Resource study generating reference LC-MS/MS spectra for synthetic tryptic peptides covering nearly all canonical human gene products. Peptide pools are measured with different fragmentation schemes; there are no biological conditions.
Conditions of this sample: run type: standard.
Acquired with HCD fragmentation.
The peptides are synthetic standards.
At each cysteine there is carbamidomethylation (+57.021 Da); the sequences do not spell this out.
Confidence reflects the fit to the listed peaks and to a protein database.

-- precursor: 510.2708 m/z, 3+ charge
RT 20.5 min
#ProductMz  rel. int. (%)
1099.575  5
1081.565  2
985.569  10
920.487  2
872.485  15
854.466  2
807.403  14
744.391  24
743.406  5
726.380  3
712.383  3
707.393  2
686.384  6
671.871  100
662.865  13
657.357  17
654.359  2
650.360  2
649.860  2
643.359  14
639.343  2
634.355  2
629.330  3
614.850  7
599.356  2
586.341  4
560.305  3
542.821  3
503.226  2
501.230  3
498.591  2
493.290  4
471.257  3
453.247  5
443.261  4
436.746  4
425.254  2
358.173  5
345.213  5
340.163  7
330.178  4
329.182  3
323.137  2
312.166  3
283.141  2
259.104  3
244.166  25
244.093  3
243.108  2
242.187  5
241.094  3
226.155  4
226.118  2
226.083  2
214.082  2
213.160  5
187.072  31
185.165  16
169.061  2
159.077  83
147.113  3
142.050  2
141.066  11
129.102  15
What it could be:
1. DAGGGSVLKSPSQTPK, 0.99
Modifications: none
Precursor mass error: +0.8 ppm
Bond coverage: 14 of 15
Precursor neutral mass: 1527.791 Da
Order not shown by the fragments: S12-Q13
Ion assignments:
129.10	y1-H2O
147.11	y1
159.08	a2
169.06	b2-H2O
185.17	internal-VL-CO
187.07	b2
213.16	internal-VL
226.08	b3-H2O
226.16	y2-H2O
242.19	internal-LK
243.11	internal-AGGG
244.09	b3
244.17	y2
259.10	internal-GGGS
329.18	y6²⁺
345.21	y3
436.75	y8²⁺
493.29	y9²⁺
542.82	y10²⁺
560.31	y5
586.34	y11²⁺
614.85	y12²⁺
634.36	y13-H2O²⁺
639.34	y6-H2O
643.36	y13²⁺
657.36	y6
662.87	y14-H2O²⁺
671.87	y14²⁺
707.39	y15²⁺
726.38	y7-H2O
744.39	y7
854.47	y8-H2O
872.49	y8
985.57	y9